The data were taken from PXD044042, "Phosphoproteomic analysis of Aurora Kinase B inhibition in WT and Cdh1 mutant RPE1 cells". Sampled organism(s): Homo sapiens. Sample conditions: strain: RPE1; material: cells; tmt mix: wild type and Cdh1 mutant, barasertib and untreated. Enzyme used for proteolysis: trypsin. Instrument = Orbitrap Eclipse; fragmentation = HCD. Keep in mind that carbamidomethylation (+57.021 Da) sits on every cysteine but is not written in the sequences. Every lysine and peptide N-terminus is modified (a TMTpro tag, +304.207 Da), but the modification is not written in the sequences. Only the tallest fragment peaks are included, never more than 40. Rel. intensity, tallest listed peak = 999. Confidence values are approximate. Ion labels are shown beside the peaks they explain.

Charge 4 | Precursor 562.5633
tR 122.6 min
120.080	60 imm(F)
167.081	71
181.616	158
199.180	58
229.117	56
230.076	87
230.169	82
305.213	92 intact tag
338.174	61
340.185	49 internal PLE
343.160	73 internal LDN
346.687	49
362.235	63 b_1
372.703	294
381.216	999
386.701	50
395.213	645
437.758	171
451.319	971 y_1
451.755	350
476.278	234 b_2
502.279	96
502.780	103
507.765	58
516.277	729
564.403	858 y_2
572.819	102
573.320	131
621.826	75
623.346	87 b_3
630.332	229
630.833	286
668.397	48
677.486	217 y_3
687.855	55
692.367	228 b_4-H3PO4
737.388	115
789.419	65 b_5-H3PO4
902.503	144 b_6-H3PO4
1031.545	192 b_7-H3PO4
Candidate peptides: {"GNFS[+79.9663]PLELDNVLLK": "secure"}
Molecular formula: C87[13C]14H166N19[15N]4O31P | Calculated monoisotopic mass: 2246.2209 Da | Backbone bonds with an ion: 6 of 13 | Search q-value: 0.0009 | Protein match: Rho GTPase-activating protein 29 (ARHGAP29, Q52LW3) | Protein positions: 187-200 | Residues whose order the peaks leave open: S4-V11